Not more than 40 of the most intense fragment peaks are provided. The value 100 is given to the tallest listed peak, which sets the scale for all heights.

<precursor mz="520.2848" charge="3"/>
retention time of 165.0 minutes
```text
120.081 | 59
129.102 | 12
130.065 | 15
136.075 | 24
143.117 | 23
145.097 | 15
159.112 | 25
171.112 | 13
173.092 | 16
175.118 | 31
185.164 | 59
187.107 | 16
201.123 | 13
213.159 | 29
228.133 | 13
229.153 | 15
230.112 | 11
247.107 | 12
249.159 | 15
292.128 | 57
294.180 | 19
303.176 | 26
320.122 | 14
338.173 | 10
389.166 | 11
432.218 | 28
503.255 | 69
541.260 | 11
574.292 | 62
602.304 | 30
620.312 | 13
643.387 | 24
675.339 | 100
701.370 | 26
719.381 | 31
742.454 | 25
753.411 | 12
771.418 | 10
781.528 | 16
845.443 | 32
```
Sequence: VLSVSDIGITAAEQR (0.99)
Elemental formula: C66H115N19O24
Error: -2.3 ppm
Explained intensity: 58%
Cleavages seen: 9 of 14
Neutral mass: 1557.833 Da
Stretches of unproven order: V1-L2, S3-I7
Annotation:
175.118	y(1) +R
303.176	y(2) +Q
432.218	y(3) +E
503.255	y(4) +A
574.292	y(5) +A
675.339	y(6) +T
338.173	y(6)^2
845.443	y(8) +GI
213.159	b(2) +VL
771.418	b(8)
753.411	b(8)-H2O
185.164	a(2)
143.117	IG-CO internal
145.097	TA-CO internal
159.112	SV-CO internal
171.112	IG internal
173.092	TA internal
187.107	SV internal
201.123	LS internal
389.166	SVSD internal

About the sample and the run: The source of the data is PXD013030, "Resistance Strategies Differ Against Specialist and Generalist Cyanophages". Sample details: organism: Synechococcus; treatment: cyanophage infection. The proteins were cleaved with trypsin. Acquisition details: instrument Q Exactive, fragmentation HCD.